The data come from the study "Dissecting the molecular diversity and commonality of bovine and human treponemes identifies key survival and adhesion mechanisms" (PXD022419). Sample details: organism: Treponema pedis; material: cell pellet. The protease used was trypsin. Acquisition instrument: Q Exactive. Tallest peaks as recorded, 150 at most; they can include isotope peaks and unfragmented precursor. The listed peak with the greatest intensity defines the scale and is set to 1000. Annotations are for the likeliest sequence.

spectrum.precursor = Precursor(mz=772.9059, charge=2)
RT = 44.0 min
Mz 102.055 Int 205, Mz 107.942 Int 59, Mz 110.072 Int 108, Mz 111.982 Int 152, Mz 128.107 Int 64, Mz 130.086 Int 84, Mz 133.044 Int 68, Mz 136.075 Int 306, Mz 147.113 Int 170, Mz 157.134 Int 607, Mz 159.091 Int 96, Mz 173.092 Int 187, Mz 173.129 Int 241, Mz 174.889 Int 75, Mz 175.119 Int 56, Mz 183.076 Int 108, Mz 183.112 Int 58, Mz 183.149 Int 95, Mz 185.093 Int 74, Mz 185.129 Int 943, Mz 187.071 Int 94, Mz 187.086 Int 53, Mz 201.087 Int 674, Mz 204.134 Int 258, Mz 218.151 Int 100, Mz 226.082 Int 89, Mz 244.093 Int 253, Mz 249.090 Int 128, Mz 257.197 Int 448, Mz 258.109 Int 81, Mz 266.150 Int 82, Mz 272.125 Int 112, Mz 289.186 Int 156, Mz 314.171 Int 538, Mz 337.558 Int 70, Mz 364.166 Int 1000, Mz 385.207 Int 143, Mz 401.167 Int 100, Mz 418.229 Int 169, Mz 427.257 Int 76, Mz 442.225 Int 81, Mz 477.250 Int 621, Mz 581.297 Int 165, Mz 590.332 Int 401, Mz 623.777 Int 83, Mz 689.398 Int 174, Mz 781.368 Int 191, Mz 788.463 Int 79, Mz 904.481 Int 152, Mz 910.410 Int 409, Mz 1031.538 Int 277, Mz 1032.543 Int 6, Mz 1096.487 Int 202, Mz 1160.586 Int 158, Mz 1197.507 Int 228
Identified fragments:
102.055 → imm. E
130.086 → y1-17
133.044 → imm. C(cam)
147.113 → y1
157.134 → a2
173.092 → internal-AE-28
183.076 → internal-AE-18
185.129 → b2
187.071 → internal-EG
201.087 → internal-AE
204.134 → y2
244.093 → internal-GAD
258.109 → internal-AEG
272.125 → internal-AEA
314.171 → b3
364.166 → y3
385.207 → b4
401.167 → internal-AEAE
427.257 → internal-DVVI
477.250 → y4
590.332 → y5
689.398 → y6
788.463 → y7
1031.538 → y10
1032.543 → y10+i
1160.586 → y11
Plausible peptides:
1) IAEAEGADVVIIC[+57.0215]GK: 99%
Chemical formula: C66H113N17O23S | Theoretical neutral mass: 1543.7916 Da | Mass error: +3.7 ppm | Share of listed intensity explained: 64% | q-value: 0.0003 | Protein: Ribosome-binding ATPase YchF (ychF, S6A8B7) | Position in protein: 229-243 | Neutral mass: 1543.797 Da | Residues whose order the peaks leave open: I1-A2, G6-D8
Looks chimeric with: VTM[+15.9949]TWEEAYEAAK (2+, m/z 772.85): y2 218.151, y3 289.186, y4 418.229, y5 581.297, y7 781.368, y8 910.410, y9 1096.487